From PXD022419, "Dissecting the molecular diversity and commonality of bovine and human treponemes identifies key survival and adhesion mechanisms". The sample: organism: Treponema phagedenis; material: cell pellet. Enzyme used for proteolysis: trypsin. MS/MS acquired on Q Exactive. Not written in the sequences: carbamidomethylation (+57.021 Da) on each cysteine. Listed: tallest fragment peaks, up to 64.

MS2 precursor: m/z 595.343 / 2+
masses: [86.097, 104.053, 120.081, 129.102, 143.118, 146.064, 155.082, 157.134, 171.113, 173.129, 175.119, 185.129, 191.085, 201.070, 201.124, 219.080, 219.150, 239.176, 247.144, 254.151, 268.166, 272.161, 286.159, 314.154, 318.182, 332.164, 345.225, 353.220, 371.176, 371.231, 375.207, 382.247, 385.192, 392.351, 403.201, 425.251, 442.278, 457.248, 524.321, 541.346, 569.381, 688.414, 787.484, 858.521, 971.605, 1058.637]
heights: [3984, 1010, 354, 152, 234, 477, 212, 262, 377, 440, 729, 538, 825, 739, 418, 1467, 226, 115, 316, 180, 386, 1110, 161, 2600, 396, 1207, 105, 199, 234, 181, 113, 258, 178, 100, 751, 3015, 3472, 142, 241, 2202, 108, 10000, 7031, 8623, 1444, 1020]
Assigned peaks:
  175.119 y1
  345.225 y3
  442.278 y4
  541.346 y5
  688.414 y6
  787.484 y7
  858.521 y8
  971.605 y9
  1058.637 y10
  219.080 b2
  332.164 b3
  403.201 b4
  425.251 y4-17
  524.321 y5-17
  201.070 b2-18
  314.154 b3-18
  385.192 b4-18
  191.085 a2
  375.207 a4
  143.118 AV-28 internal
  155.082 PG internal
  157.134 IA-28 internal
  171.113 AV internal
  173.129 SI-28 internal
  185.129 IA internal
  201.124 SI internal
  219.150 VF-28 internal
  247.144 VF internal
  254.151 VPG internal
  268.166 PGI internal
  272.161 SIA internal
  318.182 AVF internal
  371.231 SIAV internal
  86.097 immonium L/I
  104.053 immonium M
  120.081 immonium F
Matches:
- MSIAVFVPGIR - 0.99
Chemical formula: C55H92N14O13S
Theoretical neutral mass: 1188.6689 Da
Explained intensity: 97%
Cleavages seen: 9 of 10
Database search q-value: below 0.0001
Protein match: BMP family ABC transporter substrate-binding protein (tpn, A0A0B7GZX0)
Residues: 29-39
Order taken from the database: G9-I10